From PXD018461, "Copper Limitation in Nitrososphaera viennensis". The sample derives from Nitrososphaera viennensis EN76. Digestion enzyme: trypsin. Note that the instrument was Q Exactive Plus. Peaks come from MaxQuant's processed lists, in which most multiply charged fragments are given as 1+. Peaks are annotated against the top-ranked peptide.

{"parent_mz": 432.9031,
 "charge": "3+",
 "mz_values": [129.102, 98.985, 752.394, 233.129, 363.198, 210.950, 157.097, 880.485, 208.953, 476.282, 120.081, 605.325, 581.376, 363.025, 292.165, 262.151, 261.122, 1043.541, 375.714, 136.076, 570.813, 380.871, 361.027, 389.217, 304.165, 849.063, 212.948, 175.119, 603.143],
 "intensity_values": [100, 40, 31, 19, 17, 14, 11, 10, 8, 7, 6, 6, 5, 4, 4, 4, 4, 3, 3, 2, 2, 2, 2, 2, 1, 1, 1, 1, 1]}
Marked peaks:
y(1): 175.119
y(2): 262.151
y(3): 363.198
y(4): 476.282
y(5): 605.325
y(6): 752.394
y(7): 880.485
y(8): 1043.541
y(9)+++: 380.871
b(2): 157.097
a(2): 129.102
internal PY-CO: 233.129
internal PY: 261.122
internal YK: 292.165
internal PYK: 389.217
immonium F: 120.081
immonium Y: 136.076
First choice: GVPYKFEITSR (0.99)
Mods: none | Formula: C60H93N15O17 | Theoretical neutral mass: 1295.6874 Da | Error: +0.1 ppm | Share of listed intensity explained: 73% | Bonds covered: 9 of 10 | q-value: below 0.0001 | Protein's organism: Nitrososphaera viennensis | Measured neutral mass: 1295.687 Da